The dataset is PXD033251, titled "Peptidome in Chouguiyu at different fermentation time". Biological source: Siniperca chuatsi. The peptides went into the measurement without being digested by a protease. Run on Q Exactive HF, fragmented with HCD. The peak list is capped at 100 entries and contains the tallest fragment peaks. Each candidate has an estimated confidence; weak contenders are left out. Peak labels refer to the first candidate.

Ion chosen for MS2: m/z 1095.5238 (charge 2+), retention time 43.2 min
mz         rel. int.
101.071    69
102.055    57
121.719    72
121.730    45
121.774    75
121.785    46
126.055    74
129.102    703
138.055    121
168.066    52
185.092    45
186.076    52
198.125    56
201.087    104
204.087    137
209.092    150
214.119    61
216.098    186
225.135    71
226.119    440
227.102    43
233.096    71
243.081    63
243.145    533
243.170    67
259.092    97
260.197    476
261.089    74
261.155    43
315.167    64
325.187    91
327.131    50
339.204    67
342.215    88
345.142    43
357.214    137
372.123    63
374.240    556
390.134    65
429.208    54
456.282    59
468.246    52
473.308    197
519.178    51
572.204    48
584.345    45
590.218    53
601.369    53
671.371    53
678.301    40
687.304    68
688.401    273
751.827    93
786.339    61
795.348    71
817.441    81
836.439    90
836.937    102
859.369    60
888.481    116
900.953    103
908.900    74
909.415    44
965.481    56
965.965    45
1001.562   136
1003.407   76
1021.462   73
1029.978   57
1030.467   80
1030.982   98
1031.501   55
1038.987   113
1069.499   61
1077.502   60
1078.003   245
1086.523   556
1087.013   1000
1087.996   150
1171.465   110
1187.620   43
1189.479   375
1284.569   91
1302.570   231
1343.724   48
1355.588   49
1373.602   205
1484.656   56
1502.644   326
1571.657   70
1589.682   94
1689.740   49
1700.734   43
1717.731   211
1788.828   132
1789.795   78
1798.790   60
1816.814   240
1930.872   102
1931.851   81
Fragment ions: 260.197 y2 +KL, 374.240 y3 +N, 473.308 y4 +V, 601.369 y5 +Q, 688.401 y6 +S, 817.441 y7 +E, 888.481 y8 +A, 1001.562 y9 +I, 1187.620 y11 +AD, 1343.724 y12 +R, 836.439 y15(2+) +AQE, 900.953 y16(2+) +E, 965.481 y17(2+) +E, 261.089 b2 +EM, 390.134 b3 +E, 519.178 b4 +E, 590.218 b5 +A, 1003.407 b8 +QER, 1189.479 b10 +AD, 1302.570 b11 +I, 1373.602 b12 +A, 687.304 b12(2+), 1502.644 b13 +E, 751.827 b13(2+), 1589.682 b14 +S, 795.348 b14(2+), 1717.731 b15 +Q, 859.369 b15(2+), 1816.814 b16 +V, 908.900 b16(2+), 1930.872 b17 +N, 1029.978 b18(2+) +K, 243.170 y2-NH3, 357.214 y3-NH3, 456.282 y4-NH3, 584.345 y5-NH3, 671.371 y6-NH3, 243.081 b2-H2O, 372.123 b3-H2O, 572.204 b5-H2O, 1171.465 b10-H2O, 1284.569 b11-H2O, 1355.588 b12-H2O, 678.301 b12-H2O(2+), 1484.656 b13-H2O, 1571.657 b14-H2O, 786.339 b14-H2O(2+), 1700.734 b15-NH3, 1798.790 b16-H2O, 1021.462 b18-NH3(2+), 102.055 a1, 233.096 a2, 1689.740 a15, 1086.523 p-H2O(2+), 1087.013 p-NH3(2+), 201.087 int(EA), 214.119 int(VN), 216.098 int(SQ), 243.145 int(NK), 259.092 int(EE), 315.167 int(SQV), 327.131 int(ESQ-H2O), 342.215 int(VNK), 345.142 int(ESQ), 429.208 int(SQVN), 101.071 imm Q, 836.937 y15(2+) M+1
Best hit: EMEEAQERADIAESQVNKL
Match confidence: 99%
Formula: C89H148N26O36S
Calculated monoisotopic mass: 2189.0270 Da
Mass error: +2.7 ppm
Intensity explained: 71%
Backbone bonds with an ion: 15 of 18
Precursor neutral mass: 2189.033 Da